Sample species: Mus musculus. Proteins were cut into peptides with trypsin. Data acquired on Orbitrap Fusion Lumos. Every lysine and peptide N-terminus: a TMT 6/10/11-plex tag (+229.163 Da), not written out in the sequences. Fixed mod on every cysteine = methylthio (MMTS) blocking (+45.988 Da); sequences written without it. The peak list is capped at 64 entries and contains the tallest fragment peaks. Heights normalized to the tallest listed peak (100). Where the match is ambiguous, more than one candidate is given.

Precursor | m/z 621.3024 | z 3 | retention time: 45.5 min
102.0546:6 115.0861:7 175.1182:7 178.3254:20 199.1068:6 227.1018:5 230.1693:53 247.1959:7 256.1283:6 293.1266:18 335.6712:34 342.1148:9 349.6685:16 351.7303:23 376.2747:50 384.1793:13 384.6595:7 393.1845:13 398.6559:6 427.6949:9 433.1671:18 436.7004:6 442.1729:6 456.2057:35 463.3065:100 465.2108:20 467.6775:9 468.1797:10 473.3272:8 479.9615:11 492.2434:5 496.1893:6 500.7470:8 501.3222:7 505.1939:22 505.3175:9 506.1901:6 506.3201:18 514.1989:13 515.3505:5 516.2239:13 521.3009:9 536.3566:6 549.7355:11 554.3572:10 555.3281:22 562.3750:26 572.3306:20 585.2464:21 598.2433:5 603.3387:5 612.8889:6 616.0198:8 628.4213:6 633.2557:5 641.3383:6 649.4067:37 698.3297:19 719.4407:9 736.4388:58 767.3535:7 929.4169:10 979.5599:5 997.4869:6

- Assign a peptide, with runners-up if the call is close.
  1. CHS[Phospho]LSSGVSSVSK (very high)

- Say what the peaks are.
  - 230.1693: whole tag
- 293.1266: b(3)-H3PO4++
- 342.1148: b(3)++
- 349.6685: b(4)-H3PO4++
- 376.2747: y(1)
- 393.1845: b(5)-H3PO4++
- 398.6559: b(4)++
- 433.1671: b(5)-H2O++
- 436.7004: b(6)-H3PO4++
- 442.1729: b(5)++
- 463.3065: y(2)
- 465.2108: b(7)-H3PO4++
- 505.1939: b(7)-H2O++
- 514.1989: b(7)++
- 516.2239: b(2)
- 562.3750: y(3)
- 585.2464: b(3)-H3PO4
- 598.2433: b(9)-H2O++
- 649.4067: y(4)
- 698.3297: b(4)-H3PO4
- 736.4388: y(5)
- 929.4169: b(7)-H3PO4
- 979.5599: y(8)